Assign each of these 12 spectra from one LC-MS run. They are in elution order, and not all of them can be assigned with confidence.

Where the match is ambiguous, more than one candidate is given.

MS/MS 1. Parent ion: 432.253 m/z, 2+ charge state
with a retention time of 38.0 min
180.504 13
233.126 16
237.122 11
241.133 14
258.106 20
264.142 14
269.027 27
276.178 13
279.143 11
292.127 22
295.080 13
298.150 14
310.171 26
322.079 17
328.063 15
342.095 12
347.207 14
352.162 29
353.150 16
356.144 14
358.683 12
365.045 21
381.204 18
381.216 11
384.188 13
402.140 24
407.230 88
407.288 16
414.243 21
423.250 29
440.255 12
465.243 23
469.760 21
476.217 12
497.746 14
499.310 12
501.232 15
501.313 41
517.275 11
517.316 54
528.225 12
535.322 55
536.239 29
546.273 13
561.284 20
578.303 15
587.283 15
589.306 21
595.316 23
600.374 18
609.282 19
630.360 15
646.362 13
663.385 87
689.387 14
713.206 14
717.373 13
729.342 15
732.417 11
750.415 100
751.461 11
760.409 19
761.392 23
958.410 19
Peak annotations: -
ID: not identified

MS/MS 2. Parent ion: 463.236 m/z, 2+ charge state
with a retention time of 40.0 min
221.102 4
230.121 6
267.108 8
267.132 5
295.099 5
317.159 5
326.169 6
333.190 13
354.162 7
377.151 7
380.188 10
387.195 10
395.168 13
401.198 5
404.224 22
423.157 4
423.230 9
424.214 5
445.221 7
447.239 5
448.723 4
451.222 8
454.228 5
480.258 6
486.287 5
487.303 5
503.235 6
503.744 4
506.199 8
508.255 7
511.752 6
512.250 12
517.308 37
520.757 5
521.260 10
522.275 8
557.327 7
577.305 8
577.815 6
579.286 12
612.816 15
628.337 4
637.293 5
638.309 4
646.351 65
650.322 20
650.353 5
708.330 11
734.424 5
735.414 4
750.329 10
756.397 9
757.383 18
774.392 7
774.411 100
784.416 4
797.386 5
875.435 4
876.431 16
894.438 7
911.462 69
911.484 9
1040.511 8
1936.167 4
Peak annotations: -
ID: no confident match

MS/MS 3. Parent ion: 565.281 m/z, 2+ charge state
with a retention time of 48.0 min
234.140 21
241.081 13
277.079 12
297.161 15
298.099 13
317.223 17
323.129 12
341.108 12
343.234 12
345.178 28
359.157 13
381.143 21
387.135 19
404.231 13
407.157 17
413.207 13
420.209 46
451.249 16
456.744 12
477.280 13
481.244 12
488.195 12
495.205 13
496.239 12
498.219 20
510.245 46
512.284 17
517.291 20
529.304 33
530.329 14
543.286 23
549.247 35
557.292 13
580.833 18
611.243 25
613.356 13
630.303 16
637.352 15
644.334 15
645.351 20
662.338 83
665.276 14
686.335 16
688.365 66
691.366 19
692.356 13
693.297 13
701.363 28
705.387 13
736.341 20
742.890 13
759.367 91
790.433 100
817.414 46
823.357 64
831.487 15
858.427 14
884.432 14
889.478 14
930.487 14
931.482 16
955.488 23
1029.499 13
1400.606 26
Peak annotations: -
ID: no peptide assigned

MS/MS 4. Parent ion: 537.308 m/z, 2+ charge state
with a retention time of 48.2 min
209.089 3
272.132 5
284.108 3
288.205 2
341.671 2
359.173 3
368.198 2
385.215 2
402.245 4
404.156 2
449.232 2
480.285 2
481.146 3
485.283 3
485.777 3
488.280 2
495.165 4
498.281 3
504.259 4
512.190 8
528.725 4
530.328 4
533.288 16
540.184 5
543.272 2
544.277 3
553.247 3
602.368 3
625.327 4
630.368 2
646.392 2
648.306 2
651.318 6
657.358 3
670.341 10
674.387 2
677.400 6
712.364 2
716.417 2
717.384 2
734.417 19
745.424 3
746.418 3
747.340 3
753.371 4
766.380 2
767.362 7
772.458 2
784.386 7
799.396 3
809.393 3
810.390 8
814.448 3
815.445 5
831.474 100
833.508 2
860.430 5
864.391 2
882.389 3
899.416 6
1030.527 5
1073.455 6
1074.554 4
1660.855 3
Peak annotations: 288.205 (y2), 480.285 (y8++), 530.328 (y4), 544.277 (PGFIE internal), 657.358 (PGFIEL internal), 677.400 (y5), 716.417 (y6-H2O), 717.384 (y6-NH3), 734.417 (y6), 814.448 (y7-NH3), 831.474 (y7)
ID: NKPGFIELR - 98%
Monoisotopic mass: 1072.6029 Da
Source protein: Prohibitin-2 (phb2, O94550)
Location: 248-256
Protein's organism: Schizosaccharomyces pombe

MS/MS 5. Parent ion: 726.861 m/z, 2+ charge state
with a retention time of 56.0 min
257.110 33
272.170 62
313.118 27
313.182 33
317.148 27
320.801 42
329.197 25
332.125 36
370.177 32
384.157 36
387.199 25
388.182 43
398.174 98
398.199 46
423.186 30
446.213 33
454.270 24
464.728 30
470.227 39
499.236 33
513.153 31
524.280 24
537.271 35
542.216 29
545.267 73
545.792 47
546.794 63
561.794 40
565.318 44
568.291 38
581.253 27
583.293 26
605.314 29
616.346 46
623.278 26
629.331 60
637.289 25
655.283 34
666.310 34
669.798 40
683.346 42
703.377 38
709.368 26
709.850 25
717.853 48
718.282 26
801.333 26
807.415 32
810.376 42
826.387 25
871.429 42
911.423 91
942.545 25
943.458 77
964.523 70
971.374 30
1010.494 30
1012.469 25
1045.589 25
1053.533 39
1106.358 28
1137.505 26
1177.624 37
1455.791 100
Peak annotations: 313.118 (b4-NH3), 524.280 (b6-H2O), 717.853 (precursor-H2O++), 810.376 (y7), 911.423 (y8), 1010.494 (y9)
ID: QGSGIVTSAESNFR - 60%

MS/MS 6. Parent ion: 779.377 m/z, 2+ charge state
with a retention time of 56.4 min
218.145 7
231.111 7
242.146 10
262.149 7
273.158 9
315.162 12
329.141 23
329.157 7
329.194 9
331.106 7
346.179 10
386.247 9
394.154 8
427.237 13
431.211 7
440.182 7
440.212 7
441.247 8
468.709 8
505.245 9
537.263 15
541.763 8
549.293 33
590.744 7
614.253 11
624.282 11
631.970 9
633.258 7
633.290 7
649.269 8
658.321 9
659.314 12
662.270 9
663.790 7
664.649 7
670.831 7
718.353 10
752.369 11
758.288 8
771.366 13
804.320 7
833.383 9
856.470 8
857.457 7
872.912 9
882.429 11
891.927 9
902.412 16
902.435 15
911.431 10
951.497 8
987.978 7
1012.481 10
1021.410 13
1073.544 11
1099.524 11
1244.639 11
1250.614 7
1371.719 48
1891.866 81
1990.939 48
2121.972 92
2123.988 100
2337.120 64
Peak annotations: -
ID: no peptide assigned

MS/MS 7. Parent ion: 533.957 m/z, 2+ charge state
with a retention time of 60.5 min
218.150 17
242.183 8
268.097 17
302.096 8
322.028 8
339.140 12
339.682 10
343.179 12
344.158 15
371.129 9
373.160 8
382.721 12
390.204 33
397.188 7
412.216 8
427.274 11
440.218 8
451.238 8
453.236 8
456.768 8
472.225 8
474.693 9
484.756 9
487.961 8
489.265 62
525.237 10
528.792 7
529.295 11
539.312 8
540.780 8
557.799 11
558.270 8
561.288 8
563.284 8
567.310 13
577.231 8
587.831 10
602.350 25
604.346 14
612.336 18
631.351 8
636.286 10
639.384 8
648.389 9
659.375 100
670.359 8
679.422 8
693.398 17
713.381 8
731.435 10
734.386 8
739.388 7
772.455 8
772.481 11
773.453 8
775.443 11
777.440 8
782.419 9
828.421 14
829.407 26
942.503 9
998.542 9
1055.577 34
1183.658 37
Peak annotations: -
ID: unassigned

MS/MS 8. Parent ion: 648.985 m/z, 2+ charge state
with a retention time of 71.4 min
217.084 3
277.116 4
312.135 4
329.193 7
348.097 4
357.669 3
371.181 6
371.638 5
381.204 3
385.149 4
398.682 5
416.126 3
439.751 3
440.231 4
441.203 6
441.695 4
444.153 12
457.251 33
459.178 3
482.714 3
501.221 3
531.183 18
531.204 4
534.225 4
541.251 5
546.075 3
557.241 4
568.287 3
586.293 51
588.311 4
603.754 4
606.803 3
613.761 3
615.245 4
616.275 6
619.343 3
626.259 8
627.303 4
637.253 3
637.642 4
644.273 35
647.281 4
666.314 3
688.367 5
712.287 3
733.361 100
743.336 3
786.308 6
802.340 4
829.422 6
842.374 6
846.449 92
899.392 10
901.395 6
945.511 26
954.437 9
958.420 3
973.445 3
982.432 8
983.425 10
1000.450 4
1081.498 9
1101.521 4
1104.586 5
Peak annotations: -
ID: no confident match

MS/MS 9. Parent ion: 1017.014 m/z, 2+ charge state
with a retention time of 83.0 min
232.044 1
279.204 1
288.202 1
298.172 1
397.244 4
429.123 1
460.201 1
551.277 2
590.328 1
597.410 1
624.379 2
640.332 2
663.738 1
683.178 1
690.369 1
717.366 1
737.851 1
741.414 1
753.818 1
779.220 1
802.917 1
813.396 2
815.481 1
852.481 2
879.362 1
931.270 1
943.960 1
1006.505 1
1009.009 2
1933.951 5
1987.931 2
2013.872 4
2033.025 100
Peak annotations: 943.960 (b16++), 1933.951 (y16), 2033.025 (precursor)
ID: VC[+57.0215]VPIDIERMDSFNPLK - 55%

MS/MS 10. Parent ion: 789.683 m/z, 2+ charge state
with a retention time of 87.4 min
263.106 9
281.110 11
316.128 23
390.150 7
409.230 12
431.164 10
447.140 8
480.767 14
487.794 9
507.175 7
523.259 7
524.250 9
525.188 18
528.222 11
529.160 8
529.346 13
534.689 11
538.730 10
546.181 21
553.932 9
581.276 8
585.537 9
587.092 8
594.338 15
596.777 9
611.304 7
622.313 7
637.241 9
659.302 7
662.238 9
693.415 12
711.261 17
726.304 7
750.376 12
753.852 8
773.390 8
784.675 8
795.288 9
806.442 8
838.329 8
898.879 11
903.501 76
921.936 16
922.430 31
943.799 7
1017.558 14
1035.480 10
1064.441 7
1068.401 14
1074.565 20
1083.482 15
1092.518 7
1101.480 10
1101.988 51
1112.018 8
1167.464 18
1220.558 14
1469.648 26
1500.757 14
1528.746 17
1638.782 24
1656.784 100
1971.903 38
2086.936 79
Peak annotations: -
ID: no peptide assigned

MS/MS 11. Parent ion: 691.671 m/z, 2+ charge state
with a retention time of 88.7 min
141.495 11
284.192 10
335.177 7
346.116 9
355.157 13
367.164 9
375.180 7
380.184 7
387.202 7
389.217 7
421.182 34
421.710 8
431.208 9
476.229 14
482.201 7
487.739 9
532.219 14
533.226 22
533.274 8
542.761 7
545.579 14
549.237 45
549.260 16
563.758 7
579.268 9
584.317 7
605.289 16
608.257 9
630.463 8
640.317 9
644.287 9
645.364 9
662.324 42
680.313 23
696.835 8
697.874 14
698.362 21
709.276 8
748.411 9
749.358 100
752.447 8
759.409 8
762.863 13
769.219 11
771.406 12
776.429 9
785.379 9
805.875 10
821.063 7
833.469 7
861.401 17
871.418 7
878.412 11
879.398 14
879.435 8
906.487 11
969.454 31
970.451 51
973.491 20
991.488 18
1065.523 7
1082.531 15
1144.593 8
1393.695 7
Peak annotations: -
ID: unassigned

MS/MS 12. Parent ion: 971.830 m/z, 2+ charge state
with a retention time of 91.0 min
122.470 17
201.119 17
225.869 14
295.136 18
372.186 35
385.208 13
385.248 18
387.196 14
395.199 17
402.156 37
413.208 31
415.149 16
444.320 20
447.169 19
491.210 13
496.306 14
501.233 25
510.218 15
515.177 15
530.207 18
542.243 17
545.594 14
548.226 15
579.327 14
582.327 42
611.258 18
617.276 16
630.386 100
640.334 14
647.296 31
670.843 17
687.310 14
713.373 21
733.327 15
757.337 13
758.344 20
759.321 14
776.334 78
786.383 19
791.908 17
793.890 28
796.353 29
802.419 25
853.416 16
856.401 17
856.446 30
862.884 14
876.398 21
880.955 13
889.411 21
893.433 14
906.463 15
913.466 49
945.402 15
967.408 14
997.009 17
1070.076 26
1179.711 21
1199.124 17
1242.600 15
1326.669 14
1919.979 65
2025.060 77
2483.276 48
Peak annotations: -
ID: unidentified

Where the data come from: Sampled organism(s): Schizosaccharomyces pombe 927. Anti-cMyc immunoprecipitation from mitochondria (Mg2+), short SDS-PAGE migration, Coomassie staining, in-gel trypsin digestion; nanoElute C18 Aurora column 100 min gradient, timsTOF Pro PASEF DDA, m/z 100-1700. Sample details: material: mitochondria; extract: anti-cMyc immunoprecipitate. The digest was prepared with trypsin. Mass spectrometer used: timsTOF Pro.